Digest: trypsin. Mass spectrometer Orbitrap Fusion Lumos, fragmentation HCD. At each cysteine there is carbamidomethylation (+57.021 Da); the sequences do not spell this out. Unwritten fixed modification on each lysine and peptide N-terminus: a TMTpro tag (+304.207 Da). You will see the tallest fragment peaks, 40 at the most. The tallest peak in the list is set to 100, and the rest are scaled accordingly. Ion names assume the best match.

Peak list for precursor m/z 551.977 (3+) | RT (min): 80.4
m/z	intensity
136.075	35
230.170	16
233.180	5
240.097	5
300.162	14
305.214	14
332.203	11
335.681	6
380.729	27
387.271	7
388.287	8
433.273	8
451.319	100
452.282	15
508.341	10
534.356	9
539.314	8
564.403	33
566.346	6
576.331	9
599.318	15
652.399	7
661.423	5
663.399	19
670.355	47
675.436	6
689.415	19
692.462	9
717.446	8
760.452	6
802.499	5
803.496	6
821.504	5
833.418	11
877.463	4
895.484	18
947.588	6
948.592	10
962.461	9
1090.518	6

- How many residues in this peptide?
  Residue count: 8.

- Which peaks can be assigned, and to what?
  y1+ +K 451.32 | y2+ +I 564.40 | y3+ +Q 692.46 | y4+ +E 821.50 | b1+ +F 452.28 | b2+ +M[+15.9949] 599.32 | b3+ +A 670.36 | b4+ +Y 833.42 | b5+ +E 962.46 | b6+ +Q 1090.52 | y3-NH3+ 675.44 | y4-H2O+ 803.50 | imm Y 136.08 | intact tag 305.21

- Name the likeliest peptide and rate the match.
  FM[+15.9949]AYEQIK [99%]

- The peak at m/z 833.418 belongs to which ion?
  The ion b4+ gives the peak at m/z 833.418; it corresponds to the first 4 residues (FMAY), charge 1+.

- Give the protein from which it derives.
  Mitochondrial adenyl nucleotide antiporter SLC25A25 (SLC25A25, Q6KCM7), residues 261 to 268; the same sequence is also encoded elsewhere (other genes: 1).